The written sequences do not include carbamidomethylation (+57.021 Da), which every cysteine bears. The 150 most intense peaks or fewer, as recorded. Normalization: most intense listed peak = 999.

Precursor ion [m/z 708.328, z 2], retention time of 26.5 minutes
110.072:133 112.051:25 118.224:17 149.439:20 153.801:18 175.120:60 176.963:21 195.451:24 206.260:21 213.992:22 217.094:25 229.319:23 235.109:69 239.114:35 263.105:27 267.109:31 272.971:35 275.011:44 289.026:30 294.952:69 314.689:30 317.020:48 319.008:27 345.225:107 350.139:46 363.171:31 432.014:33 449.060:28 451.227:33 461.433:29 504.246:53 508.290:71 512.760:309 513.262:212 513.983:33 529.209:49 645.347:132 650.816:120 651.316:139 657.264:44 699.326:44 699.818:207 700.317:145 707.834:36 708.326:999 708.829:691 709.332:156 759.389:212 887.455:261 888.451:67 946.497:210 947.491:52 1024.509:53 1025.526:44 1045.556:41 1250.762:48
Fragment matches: y1 = 175.120, y3 = 345.225, y4 = 508.290, y5 = 645.347, y6 = 759.389, y7 = 887.455, y8 = 1024.509, y8²⁺ = 512.760, y10²⁺ = 650.816, b2 = 263.105, b4 = 529.209, b5 = 657.264, y8-NH3²⁺ = 504.246, a2 = 235.109, precursor-H2O²⁺ = 699.326, precursor-NH3²⁺ = 699.818, precursor²⁺ = 708.326, EH-CO internal = 239.114, EH internal = 267.109, imm H = 110.072, y8²⁺ isotope = 513.262, y10²⁺ isotope = 651.316, precursor-NH3²⁺ isotope = 700.317, precursor²⁺ isotope = 708.829, precursor²⁺ 2nd isotope = 709.332, y7 isotope = 888.451
Peptide call: DFEHQNHYGIR
Reliability: almost certain
Alternative assignments: none close
Elemental formula: C62H86N20O19
Bond coverage: 9 of 10
Order not shown by the fragments: G9-I10

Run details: Origin (species): Homo sapiens. The technique used to fragment the peptides was HCD.